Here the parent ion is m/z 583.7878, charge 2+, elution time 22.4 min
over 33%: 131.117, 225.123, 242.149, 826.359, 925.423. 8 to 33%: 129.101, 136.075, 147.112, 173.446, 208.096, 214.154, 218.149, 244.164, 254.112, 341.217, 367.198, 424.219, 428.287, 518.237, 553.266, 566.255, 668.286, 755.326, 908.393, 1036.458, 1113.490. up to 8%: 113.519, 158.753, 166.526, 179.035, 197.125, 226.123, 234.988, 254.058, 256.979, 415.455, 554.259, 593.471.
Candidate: LQVASDENYK (confidence 99%)
Mods: none; Formula: C50H79N13O19; Mass error: -0.4 ppm; Matched intensity: 65%; Bond coverage: 7 of 9; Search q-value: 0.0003; Protein's organism: Mus musculus; Measured neutral mass: 1165.561 Da; Order not shown by the fragments: L1-Q2, N8-Y9
Peak identities: 129.101 y1-H2O; 136.075 Imm-Y; 147.112 y1; 214.154 a2; 225.123 b2-NH3; 242.149 b2; 341.217 b3; 424.219 y3; 518.237 y9-H2O 2+; 553.266 y4; 668.286 y5; 755.326 y6; 826.359 y7; 908.393 y8-NH3; 925.423 y8; 1036.458 y9-NH3

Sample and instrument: The biological material was derived from Mus musculus. The study asks how the small GTPase Rab27 shapes brain vascular integrity and immune cell entry into brain tumors. CD31-positive endothelial cells were sorted from brains of Rab27a/b double heterozygous and double knockout mice, from normal brain and from GL261 glioma tumors, and compared by label-free proteomics. Brains digested with collagenase/dispase, Percoll cleanup, anti-CD31-APC FACS sorting into RIPA lysis buffer; label-free LC-MS/MS on Orbitrap Fusion (MS1 120k, HCD MS2 15k), Mascot search, Scaffold spectral counting. Sample conditions: genotype: Rab27a/b double heterozygous; time: 3 months of age. The enzyme used for digestion was trypsin. The instrument used was Orbitrap Fusion.